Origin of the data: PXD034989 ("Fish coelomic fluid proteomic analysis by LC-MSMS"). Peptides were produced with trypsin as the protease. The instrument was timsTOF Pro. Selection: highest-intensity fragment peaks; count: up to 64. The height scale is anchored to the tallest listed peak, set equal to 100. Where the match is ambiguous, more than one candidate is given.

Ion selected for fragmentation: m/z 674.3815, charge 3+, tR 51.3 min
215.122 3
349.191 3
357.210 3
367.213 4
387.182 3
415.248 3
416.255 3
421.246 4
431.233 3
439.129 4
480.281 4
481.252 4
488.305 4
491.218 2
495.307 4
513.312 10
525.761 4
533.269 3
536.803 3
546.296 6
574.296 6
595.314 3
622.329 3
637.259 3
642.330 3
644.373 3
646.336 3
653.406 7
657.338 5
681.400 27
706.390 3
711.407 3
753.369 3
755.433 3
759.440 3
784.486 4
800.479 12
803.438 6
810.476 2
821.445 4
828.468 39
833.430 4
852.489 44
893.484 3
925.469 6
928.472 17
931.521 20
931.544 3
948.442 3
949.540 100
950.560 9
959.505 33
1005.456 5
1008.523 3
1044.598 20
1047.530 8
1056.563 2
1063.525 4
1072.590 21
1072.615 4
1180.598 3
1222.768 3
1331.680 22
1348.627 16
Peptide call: IQRPSVFMLPPLEHTKK
Confidence: 99%
Mass error: -3.2 ppm
Intensity explained: 59%
Backbone bonds with an ion: 7 of 16
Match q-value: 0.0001
Protein: Ig-like domain-containing protein (A0A8C9Z2A6)
Measured neutral mass: 2020.123 Da
Residues the ladder does not order: I1-V6, L12-E13, H14-K17
Assigned peaks: 949.540 -> y8, 852.489 -> y7, 828.468 -> b7, 959.505 -> b8, 681.400 -> b6, 1072.590 -> b9, 931.521 -> y8-18, 1044.598 -> a9, 513.312 -> y4, 653.406 -> a6, 574.296 -> internal PPLEH, 803.438 -> y14-18^2+, 755.433 -> y6, 536.803 -> b9^2+